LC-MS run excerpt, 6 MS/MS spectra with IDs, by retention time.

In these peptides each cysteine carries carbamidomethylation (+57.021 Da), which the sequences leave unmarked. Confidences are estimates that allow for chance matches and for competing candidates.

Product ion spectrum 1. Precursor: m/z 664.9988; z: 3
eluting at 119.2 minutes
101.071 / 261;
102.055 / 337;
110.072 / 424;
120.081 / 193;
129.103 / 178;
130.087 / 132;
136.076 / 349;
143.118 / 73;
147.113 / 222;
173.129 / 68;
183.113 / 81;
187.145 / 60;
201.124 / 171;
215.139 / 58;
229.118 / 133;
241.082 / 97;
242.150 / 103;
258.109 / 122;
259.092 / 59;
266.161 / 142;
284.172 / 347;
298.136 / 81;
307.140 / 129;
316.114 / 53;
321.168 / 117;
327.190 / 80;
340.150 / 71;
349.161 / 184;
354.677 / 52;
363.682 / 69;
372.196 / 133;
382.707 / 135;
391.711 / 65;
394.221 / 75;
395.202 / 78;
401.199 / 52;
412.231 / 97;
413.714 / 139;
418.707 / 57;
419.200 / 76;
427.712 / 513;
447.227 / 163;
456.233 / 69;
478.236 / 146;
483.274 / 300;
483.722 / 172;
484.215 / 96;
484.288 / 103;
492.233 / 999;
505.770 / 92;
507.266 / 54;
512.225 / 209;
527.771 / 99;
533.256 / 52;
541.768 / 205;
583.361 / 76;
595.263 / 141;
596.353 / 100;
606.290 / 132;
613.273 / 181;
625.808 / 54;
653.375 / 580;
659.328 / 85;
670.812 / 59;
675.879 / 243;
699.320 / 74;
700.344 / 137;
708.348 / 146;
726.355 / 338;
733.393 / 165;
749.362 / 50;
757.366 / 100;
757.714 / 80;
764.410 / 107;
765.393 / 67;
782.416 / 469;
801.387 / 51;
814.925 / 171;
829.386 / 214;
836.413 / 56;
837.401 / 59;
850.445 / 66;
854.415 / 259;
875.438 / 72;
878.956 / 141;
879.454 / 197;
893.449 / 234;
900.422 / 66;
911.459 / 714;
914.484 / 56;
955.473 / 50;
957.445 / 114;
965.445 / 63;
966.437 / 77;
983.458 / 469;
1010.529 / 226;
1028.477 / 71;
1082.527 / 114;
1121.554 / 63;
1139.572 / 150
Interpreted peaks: b9^2 at 492.233; y8 at 911.459; y6 at 653.375; b8^2 at 427.712; b9 at 983.458; y7 at 782.416; immonium H at 110.072; immonium Y at 136.076; y2 at 284.172; b7 at 726.355; immonium E at 102.055; immonium Q at 101.071; b8 at 854.415; y8-H2O at 893.449; y9 at 1010.529; y1 at 147.113; b5 at 512.225; b10^2 at 541.768; b4 at 349.161; b6 at 613.273; y1-H2O at 129.103; b9-NH3^2 at 483.722; EV-CO internal at 201.124; y8-H2O^2 at 447.227; y10 at 1139.572; b7-H2O at 708.348; y2-H2O at 266.161; b6-H2O at 595.263; y7-H2O^2 at 382.707; EV internal at 229.118; b11^2 at 606.290; y1-NH3 at 130.087; b6^2 at 307.140; QE internal at 258.109; a4 at 321.168; b10 at 1082.527; y7-H2O at 764.410; LQ internal at 242.150; y5 at 596.353; EE-H2O internal at 241.082; y3 at 412.231; y9^2 at 505.770; p-NH3^3 at 659.328; b6-H2O^2 at 298.136; y6^2 at 327.190; y3-NH3 at 395.202; b9-NH3 at 966.437; b8-NH3^2 at 419.200; y3-H2O at 394.221; b13^2 at 699.320; b7^2 at 363.682; y8^2 at 456.233; y7-NH3 at 765.393; y7^2 at 391.711; b9-H2O at 965.445; y10-H2O at 1121.554; TL-CO internal at 187.145; EE internal at 259.092; b12^2 at 670.812; TL internal at 215.139; b8-H2O^2 at 418.707; b8-H2O at 836.413; y11-NH3^2 at 625.808; EEG internal at 316.114; b7-H2O^2 at 354.677; b10-NH3^2 at 533.256
Best match: PGGHYTLQEVEEGLAQHK
How sure: 0.99
Alternatives: none close

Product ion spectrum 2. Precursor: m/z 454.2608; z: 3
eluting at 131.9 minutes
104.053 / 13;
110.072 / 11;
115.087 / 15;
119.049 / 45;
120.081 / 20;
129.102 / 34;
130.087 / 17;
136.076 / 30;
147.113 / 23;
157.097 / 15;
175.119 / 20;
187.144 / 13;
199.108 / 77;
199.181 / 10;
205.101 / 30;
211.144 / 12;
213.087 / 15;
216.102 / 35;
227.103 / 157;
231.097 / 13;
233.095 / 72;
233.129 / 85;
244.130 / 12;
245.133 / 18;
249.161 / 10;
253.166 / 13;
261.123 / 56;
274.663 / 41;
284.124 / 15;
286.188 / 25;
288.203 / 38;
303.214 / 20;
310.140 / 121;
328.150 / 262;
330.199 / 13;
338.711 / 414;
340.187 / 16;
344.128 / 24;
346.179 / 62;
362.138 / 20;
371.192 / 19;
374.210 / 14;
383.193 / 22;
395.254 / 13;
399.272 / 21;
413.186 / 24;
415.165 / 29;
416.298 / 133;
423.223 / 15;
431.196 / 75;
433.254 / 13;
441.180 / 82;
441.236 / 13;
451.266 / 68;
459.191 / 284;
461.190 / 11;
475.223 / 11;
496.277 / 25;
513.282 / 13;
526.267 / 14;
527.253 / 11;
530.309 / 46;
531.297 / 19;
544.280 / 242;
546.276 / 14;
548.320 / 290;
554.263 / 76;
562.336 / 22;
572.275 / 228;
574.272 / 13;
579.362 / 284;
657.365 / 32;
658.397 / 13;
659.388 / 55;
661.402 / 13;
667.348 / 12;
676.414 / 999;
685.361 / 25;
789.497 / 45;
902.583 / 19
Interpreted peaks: y5 at 676.414; y5^2 at 338.711; b4 at 459.191; y4 at 579.362; b3 at 328.150; a5 at 544.280; b5 at 572.275; b2 at 227.103; y3 at 416.298; b3-H2O at 310.140; PY-CO internal at 233.129; b4-H2O at 441.180; a2 at 199.108; b5-H2O at 554.263; a4 at 431.196; TM internal at 233.095; TML internal at 346.179; PY internal at 261.123; y5-NH3 at 659.388; PYLR internal at 530.309; y6 at 789.497; y1-H2O at 129.102; a6 at 657.365; TM-CO internal at 205.101; immonium Y at 136.076; y2-NH3 at 286.188; b6 at 685.361; ETM-H2O internal at 344.128; y1 at 147.113; y4-NH3 at 562.336; y3-NH3 at 399.272; y2 at 303.214; ETM internal at 362.138; y7 at 902.583; ML internal at 245.133; y1-NH3 at 130.087; ET-H2O internal at 213.087; LPY internal at 374.210; immonium M at 104.053; y6^2 at 395.254; y5-NH3^2 at 330.199; YLR internal at 433.254; ET internal at 231.097; b6-H2O at 667.348; LP internal at 211.144; ETML internal at 475.223
Best match: PETMLLPYLRK
How sure: 0.99
Alternatives: none close

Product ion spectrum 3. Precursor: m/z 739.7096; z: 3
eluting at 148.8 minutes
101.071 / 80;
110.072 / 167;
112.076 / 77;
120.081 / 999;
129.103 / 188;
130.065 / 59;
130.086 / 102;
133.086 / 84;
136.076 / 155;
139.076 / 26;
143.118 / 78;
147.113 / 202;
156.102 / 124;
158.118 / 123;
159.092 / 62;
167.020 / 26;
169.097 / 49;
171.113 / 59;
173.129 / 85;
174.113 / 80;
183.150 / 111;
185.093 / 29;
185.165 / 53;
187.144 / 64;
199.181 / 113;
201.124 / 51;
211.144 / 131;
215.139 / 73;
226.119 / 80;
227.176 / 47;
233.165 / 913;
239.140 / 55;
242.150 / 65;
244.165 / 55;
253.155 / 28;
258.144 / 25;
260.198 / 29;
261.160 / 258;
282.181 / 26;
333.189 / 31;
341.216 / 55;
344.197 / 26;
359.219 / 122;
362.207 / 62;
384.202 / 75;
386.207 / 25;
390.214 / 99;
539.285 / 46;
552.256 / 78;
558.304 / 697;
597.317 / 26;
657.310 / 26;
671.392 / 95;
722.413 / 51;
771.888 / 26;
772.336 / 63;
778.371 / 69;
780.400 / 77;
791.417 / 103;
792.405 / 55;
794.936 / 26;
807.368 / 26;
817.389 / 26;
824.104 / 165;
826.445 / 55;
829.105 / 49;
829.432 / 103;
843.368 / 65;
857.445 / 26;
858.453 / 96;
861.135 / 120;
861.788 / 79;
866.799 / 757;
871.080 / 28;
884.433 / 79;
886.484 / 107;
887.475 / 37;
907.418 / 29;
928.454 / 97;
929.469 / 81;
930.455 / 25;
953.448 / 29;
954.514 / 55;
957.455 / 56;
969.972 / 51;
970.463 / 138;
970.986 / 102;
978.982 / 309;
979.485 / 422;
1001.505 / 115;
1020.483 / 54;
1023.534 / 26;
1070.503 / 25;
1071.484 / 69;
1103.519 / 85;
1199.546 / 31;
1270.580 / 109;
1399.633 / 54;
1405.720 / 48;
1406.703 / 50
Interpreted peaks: immonium F at 120.081; a2 at 233.165; y5 at 558.304; y18^2 isotope at 979.485; y18^2 at 978.982; b2 at 261.160; y1 at 147.113; y1-H2O at 129.103; immonium H at 110.072; immonium Y at 136.076; y18-NH3^2 at 970.463; LP internal at 211.144; y9 at 1001.505; LP-CO internal at 183.150; y8 at 886.484; y1-NH3 at 130.086; y3 at 390.214; y17^2 at 928.454; y6 at 671.392; b10 at 1103.519; PAG internal at 226.119; immonium Q at 101.071; y16-NH3^2 at 884.433; IT internal at 215.139; IT-CO internal at 187.144; b3 at 362.207; immonium W at 159.092; y18-H2O^2 at 969.972; PA internal at 169.097; y13 at 1405.720; y2 at 333.189; b3-H2O at 344.197; LPA internal at 282.181; y14^2 at 771.888
Best match: FITAQNHGYALDNTLPAGWK
How sure: 0.99
Alternatives: none close

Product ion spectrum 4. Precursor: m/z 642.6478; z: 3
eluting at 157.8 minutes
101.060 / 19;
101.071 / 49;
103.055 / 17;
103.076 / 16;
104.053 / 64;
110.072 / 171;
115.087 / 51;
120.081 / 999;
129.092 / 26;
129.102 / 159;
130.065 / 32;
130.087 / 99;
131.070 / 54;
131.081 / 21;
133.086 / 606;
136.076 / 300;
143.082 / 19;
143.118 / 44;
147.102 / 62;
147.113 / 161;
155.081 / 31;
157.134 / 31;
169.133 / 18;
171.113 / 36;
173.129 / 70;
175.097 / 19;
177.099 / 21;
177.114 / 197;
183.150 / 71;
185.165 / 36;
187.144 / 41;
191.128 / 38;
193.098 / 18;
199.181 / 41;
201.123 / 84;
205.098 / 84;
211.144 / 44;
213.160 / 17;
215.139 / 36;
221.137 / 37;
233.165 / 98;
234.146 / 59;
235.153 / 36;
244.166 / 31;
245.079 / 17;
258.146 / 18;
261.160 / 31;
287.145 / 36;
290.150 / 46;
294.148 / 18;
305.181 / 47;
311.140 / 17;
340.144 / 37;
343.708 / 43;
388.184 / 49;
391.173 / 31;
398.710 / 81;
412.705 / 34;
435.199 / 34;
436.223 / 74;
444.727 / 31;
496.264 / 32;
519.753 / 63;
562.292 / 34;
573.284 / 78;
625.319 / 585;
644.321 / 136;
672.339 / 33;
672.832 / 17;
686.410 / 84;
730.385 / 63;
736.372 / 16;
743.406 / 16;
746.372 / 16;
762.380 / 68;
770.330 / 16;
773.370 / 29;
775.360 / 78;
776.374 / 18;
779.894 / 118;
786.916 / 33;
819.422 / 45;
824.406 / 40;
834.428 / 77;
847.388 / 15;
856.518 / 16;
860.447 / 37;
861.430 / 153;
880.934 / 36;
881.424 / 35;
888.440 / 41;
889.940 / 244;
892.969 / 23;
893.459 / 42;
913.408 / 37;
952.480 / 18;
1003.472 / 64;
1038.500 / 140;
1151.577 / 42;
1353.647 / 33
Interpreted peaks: immonium F at 120.081; immonium Y at 136.076; y16^2 at 889.940; immonium H at 110.072; y1 at 147.113; y1-H2O at 129.102; y15^2 at 861.430; b9 at 1038.500; y6 at 644.321; y14^2 at 779.894; y1-NH3 at 130.087; b2 at 205.098; y5 at 573.284; y7 at 775.360; y4 at 436.223; immonium M at 104.053; y9 at 1003.472; b9^2 at 519.753; y2 at 234.146; y7^2 at 388.184; y3 at 305.181; b10 at 1151.577; y8 at 888.440; b7 at 824.406; MAH internal at 340.144; y5^2 at 287.145; y16-H2O^2 at 880.934; b16-H2O^2 at 881.424; b7^2 at 412.705; b12 at 1353.647; y8^2 at 444.727; a2 at 177.099; y13^2 at 736.372
Best match: FGYSNRVVDLMAHMASK
How sure: 0.99
Alternatives: none close

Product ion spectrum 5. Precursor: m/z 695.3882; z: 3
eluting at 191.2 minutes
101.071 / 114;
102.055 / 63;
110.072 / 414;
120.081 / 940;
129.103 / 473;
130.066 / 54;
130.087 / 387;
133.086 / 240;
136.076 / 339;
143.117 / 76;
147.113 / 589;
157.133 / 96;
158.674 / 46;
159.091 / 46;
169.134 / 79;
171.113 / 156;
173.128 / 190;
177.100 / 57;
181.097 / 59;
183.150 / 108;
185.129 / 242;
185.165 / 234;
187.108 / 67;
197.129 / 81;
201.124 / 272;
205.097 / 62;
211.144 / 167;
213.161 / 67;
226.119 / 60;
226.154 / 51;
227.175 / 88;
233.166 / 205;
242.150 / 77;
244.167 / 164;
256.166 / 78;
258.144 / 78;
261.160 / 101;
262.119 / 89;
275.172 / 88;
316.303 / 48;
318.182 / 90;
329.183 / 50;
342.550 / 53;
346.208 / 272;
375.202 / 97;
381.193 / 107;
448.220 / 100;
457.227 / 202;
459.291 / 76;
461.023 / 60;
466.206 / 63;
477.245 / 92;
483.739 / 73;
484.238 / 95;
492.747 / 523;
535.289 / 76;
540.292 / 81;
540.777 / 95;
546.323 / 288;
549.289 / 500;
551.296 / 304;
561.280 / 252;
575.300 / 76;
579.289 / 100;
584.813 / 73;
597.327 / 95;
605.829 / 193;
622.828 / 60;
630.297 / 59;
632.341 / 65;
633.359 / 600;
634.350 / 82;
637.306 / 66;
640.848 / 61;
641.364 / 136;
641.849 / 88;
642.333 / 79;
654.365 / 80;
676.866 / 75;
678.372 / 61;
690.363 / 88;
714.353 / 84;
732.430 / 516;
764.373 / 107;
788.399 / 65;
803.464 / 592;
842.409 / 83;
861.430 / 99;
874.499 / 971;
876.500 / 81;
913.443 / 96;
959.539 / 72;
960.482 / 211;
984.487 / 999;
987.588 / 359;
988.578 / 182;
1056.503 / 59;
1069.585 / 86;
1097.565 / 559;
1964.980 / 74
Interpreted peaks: b10 at 984.487; y9 at 874.499; y6 at 633.359; y8 at 803.464; y1 at 147.113; b11 at 1097.565; b10^2 at 492.747; y7 at 732.430; b11^2 at 549.289; y1-H2O at 129.103; y1-NH3 at 130.087; y10 at 987.588; y5 at 546.323; SI internal at 201.124; y3 at 346.208; AL internal at 185.129; b9^2 at 457.227; b12^2 at 605.829; SI-CO internal at 173.128; a3 at 244.167; AV internal at 171.113; immonium Q at 101.071; b9-H2O^2 at 448.220; b9 at 913.443; AL-CO internal at 157.133; b12-NH3^2 at 597.327; b11-NH3^2 at 540.777; b10-NH3^2 at 484.238; IL internal at 227.175; y2 at 275.172; b8 at 842.409; b11-H2O^2 at 540.292; AAI internal at 256.166; y2-NH3 at 258.144; LQ internal at 242.150; y4 at 459.291; AV-CO internal at 143.117; b14^2 at 676.866; b10-H2O^2 at 483.739; VS internal at 187.108; b13-H2O^2 at 632.341; y3-NH3 at 329.183
Best match: SALQRNDGAAILAAVSSIAQK
How sure: 0.98
Alternatives: none close

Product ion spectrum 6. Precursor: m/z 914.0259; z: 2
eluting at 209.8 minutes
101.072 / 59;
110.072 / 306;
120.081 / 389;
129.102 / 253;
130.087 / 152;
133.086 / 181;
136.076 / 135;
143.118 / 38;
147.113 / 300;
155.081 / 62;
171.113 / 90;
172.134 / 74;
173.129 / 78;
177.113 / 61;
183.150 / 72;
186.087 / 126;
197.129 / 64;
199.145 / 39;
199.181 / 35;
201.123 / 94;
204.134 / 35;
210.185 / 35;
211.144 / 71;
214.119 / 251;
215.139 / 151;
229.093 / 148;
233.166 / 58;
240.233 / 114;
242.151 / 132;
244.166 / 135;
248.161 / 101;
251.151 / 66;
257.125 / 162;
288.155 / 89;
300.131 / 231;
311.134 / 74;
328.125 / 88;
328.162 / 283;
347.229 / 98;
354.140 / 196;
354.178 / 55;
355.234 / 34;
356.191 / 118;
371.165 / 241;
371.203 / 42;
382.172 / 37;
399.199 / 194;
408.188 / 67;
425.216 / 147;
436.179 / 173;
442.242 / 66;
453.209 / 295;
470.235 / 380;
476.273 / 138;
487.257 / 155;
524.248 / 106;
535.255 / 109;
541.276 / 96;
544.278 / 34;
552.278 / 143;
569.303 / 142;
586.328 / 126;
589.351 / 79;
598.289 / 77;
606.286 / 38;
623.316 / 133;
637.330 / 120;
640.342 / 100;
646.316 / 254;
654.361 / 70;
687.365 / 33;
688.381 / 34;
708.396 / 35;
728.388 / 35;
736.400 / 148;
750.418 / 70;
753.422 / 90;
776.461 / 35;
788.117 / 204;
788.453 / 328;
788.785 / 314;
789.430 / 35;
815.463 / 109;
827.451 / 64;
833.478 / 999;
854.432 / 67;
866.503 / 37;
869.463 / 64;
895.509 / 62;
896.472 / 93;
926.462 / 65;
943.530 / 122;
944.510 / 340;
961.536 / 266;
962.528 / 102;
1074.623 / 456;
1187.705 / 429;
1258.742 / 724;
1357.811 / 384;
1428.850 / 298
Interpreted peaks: y7 at 833.478; y11 at 1258.742; y9 at 1074.623; y10 at 1187.705; immonium F at 120.081; y12 at 1357.811; b5 at 470.235; y8-NH3 at 944.510; y1 at 147.113; y13 at 1428.850; b5-NH3 at 453.209; b3 at 328.162; y8 at 961.536; y1-H2O at 129.102; b2 at 214.119; NNAA internal at 371.165; NNA internal at 300.131; b4 at 399.199; NAA internal at 257.125; PFLE internal at 487.257; y1-NH3 at 130.087; NN internal at 229.093; b8-NH3 at 736.400; b6-NH3 at 552.278; b6 at 569.303; y4 at 476.273; b7-NH3 at 623.316; LQ internal at 242.151; NA internal at 186.087; PFLEV internal at 586.328; y8-H2O at 943.530; NAAV internal at 356.191; y7-H2O at 815.463; y2 at 248.161; b7 at 640.342; y3 at 347.229; VT internal at 201.123; b8 at 753.422; AV internal at 171.113; y5 at 589.351; VT-CO internal at 173.129; b3-NH3 at 311.134; a5 at 442.242; immonium Q at 101.072; a4 at 371.203; AV-CO internal at 143.118; b9 at 866.503; b4-NH3 at 382.172; LLQ internal at 355.234
Best match: VNNAAVALLQPFLEVTK
How sure: 0.98
Alternatives: none close

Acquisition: The sample analysed here came from Homo sapiens. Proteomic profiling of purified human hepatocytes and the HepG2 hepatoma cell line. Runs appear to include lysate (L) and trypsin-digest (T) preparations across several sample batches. Experimental condition: method: Q Exactive, LC-MS/MS. Spectra were acquired by HCD fragmentation.